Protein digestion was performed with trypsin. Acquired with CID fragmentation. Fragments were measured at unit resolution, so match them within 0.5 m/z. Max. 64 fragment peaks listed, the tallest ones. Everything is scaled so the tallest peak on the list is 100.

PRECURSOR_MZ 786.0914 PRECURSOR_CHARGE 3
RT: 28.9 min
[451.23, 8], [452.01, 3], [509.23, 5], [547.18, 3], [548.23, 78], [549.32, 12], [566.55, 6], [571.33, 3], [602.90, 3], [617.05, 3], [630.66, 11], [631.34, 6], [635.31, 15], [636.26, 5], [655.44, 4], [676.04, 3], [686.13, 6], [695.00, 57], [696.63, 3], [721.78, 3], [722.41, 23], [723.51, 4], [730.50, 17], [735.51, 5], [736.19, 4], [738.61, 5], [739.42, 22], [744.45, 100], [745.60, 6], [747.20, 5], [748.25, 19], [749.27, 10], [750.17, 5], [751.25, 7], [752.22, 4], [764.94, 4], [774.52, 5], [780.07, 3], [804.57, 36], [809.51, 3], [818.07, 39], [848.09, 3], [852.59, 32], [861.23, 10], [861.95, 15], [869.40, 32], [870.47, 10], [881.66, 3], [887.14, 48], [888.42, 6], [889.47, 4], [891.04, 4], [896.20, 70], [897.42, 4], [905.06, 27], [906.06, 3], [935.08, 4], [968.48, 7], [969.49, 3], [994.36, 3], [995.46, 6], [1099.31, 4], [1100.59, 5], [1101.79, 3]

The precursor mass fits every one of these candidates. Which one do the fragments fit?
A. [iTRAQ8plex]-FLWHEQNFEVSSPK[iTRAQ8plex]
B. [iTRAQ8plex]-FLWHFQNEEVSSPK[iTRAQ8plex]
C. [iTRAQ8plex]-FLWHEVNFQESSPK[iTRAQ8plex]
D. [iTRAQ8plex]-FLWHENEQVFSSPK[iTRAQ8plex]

Answer: D

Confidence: 0.99
Peak annotations:
  744.45 b9(2+)
  548.23 y2
  896.20 y12(2+) or b12-18(2+)
  695.00 b8(2+)
  818.07 b10(2+)
  869.40 y5
  852.59 b11-18(2+)
  905.06 b12(2+)
  722.41 y4
  635.31 y3
  549.32 y2 13C
  630.66 b7(2+)
  861.23 b11(2+)
  870.47 y5 13C
  451.23 y1
  968.48 y6
  888.42 b4
  636.26 y3 13C
  723.51 y4 13C
  889.47 b4 13C
  969.49 y6 13C